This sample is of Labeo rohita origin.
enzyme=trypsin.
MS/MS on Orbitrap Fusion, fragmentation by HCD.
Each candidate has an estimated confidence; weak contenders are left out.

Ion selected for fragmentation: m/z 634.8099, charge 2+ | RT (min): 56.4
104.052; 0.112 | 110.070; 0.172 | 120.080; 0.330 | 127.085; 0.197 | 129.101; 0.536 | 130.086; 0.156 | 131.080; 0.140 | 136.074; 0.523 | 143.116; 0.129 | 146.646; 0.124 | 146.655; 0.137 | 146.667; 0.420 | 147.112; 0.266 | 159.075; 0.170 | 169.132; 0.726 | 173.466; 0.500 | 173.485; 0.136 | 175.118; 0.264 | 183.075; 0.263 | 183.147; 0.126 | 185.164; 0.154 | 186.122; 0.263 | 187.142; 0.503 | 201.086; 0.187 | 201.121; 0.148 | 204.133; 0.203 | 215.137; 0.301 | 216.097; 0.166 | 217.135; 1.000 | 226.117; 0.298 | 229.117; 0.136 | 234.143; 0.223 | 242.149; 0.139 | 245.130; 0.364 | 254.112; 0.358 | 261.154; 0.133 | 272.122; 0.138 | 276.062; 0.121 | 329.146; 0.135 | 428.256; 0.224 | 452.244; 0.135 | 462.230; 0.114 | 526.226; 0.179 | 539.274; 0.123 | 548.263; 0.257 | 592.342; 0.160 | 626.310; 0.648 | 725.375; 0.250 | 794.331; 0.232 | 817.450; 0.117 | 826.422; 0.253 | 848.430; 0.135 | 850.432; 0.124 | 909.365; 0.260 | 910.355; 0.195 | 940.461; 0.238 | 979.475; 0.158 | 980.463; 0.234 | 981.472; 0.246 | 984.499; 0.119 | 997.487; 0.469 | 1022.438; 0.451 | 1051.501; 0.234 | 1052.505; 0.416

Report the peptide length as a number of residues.
It has 13 residues.

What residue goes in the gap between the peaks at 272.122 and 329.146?
Delta = 57.024; match: glycine (G) (residue mass 57.021).

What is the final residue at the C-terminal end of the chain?
K, that is, lysine.

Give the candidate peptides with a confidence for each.
(ac)-ASAGNTVSSFASK [confident]

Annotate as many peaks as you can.
- imm. F, 120.080
- y1-H2O, 129.101
- y1-NH3, 130.086
- y1, 147.112
- b2-H2O, 183.075
- b2, 201.086
- internal SAG, 216.097
- y2, 234.143
- b3-H2O, 254.112
- b3, 272.122
- b4, 329.146
- y4, 452.244
- b6-H2O, 526.226
- y5, 539.274
- y6, 626.310
- y7, 725.375
- y8, 826.422
- y9, 940.461
- y10-H2O, 979.475
- y10-NH3, 980.463
- y10-NH3 M+1, 981.472
- y10, 997.487
- y11-NH3, 1051.501

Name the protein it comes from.
Phosphatidylinositol 5-phosphate 4-kinase type-2 alpha (ROHU_013096, A0A498L6U4), residues 2 to 14.

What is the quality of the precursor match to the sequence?
The mass error is +0.6 ppm, as the calculated m/z is 634.8095.